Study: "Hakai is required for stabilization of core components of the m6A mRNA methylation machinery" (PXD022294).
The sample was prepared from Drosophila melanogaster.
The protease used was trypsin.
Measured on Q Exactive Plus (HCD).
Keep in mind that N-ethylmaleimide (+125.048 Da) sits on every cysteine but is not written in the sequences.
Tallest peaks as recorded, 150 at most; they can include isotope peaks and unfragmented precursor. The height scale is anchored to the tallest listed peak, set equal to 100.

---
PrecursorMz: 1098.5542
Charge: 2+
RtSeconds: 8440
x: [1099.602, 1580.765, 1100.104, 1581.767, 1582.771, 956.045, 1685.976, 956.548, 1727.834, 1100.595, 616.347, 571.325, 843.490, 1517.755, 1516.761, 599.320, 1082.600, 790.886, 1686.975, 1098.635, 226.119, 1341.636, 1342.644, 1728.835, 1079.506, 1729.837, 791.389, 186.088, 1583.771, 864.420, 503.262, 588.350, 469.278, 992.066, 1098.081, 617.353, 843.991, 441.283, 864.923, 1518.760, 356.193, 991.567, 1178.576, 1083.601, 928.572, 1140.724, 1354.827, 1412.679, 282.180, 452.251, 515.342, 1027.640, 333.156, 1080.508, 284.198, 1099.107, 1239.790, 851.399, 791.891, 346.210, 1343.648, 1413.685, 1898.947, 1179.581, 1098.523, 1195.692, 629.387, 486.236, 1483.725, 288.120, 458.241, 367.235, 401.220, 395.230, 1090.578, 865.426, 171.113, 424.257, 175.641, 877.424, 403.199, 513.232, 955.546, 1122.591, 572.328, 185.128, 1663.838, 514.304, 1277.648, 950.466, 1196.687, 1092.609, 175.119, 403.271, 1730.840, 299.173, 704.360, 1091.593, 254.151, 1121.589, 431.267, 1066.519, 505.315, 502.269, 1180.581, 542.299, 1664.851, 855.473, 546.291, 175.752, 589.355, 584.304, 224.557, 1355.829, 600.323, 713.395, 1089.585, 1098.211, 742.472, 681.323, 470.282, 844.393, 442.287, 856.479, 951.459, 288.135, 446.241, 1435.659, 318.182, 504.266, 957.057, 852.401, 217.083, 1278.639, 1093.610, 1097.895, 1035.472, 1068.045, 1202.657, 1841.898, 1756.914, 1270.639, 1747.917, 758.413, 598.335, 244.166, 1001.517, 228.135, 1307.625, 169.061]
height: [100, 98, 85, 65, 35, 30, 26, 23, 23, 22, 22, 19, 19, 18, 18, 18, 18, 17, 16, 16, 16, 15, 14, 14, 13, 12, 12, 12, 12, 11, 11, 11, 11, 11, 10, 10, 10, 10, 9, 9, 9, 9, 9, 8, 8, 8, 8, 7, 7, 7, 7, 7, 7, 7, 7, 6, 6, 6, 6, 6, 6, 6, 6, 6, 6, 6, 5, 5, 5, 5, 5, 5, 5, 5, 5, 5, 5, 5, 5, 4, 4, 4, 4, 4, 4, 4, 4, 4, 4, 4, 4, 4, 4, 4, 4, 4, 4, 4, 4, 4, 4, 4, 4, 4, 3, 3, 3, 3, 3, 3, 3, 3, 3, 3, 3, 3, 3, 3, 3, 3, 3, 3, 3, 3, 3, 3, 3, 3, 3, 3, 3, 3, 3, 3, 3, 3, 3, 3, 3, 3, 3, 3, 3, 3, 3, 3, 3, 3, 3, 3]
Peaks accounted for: 1580.765 (y15); 1581.767 (y15 13C); 1582.771 (y15 13C2); 1727.834 (y16); 616.347 (b6); 1517.755 (y15-CH4SO 13C); 1516.761 (y15-CH4SO); 599.320 (b6-NH3); 790.886 (y15(2+)); 1341.636 (y12); 1342.644 (y12 13C); 1728.835 (y16 13C); 1079.506 (y10); 1729.837 (y16 13C2); 791.389 (y15(2+) 13C); 186.088 (b2); 1583.771 (y15 13C3); 864.420 (y16(2+)); 588.350 (a6); 469.278 (b5); 617.353 (b6 13C); 441.283 (a5); 864.923 (y16(2+) 13C); 1518.760 (y15-CH4SO 13C2); 356.193 (b4); 1178.576 (y11); 1412.679 (y13); 452.251 (b5-NH3); 1080.508 (y10 13C); 284.198 (internal-IGL); 851.399 (y8); 791.891 (y15(2+) 13C2); 346.210 (y3); 1343.648 (y12 13C2); 1413.685 (y13 13C); 1179.581 (y11 13C); 1483.725 (y14); 865.426 (y16(2+) 13C2); 403.199 (internal-PAAY); 1663.838 (y16-CH4SO); 1277.648 (y12-CH4SO); 950.466 (y9); 1730.840 (y16 13C3); 299.173 (b3); 704.360 (y7); 431.267 (internal-IGLF); 502.269 (internal-PAAYV); 1180.581 (y11 13C2); 1664.851 (y16-CH4SO 13C); 855.473 (b9); 546.291 (y5); 589.355 (a6 13C); 600.323 (b6-NH3 13C); 713.395 (b7); 470.282 (b5 13C); 442.287 (a5 13C); 856.479 (b9 13C); 318.182 (internal-GLF); 852.401 (y8 13C); 598.335 (b6-H2O); 1001.517 (b10-NH3); 169.061 (b2-NH3)
Candidate: GQIGLFPAAYVEVM(+15.99)SAAEAQK (0.99)
Modifications: oxidation on M14 | Chemical formula: C98H154N24O31S | Error: +0.3 ppm | Matched intensity: 47% | Bonds covered: 15 of 20 | Protein: Sorting nexin (SH3PX1, Q9NCC3) | Protein positions: 47-67 | Measured neutral mass: 2195.094 Da | Stretches of unproven order: G1-Q2, S15-A16, A17-E18, A19-K21